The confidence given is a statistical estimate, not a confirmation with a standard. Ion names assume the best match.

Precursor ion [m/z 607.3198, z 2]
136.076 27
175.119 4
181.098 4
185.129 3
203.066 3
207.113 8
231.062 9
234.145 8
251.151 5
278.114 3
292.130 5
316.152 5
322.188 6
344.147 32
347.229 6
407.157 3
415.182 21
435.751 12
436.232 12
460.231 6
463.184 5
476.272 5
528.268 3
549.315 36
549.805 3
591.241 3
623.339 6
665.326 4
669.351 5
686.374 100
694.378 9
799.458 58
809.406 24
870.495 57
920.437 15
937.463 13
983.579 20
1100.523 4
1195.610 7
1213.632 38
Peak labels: y1 +R (175.119) | y2 +F (322.188) | y3 +N (436.232) | y4 +L (549.315) | y5 +H (686.374) | y6 +L (799.458) | y7 +A (870.495) | y7^2+ (435.751) | y8 +I (983.579) | y9^2+ +D (549.805) | b2 +DD (231.062) | b3 +I (344.147) | b4 +A (415.182) | b5 +L (528.268) | b6 +H (665.326) | y5-NH3 (669.351) | a2 (203.066) | a3 (316.152) | precursor (1213.632) | internal IA (185.129) | internal LH (251.151)
Proposed sequence: DDIALHLNFR
Est. probability: 0.99
Lower-ranked matches: none
Chemical formula: C54H84N16O16
Intensity explained: 73%
Bonds covered: 9 of 9
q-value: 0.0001
Measured neutral mass: 1212.625 Da

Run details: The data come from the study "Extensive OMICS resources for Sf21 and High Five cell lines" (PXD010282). The study's record names Spodoptera frugiperda and Trichoplusia ni. Recorded for this sample: strain: High Five; material: cells; extract: tryptic peptides, high pH reversed-phase prefractionated; method: MaxQuant Andromeda peak list, HCD FTMS. The protease used was trypsin. Fragments with a clear isotope pattern were recalculated as singly charged ions.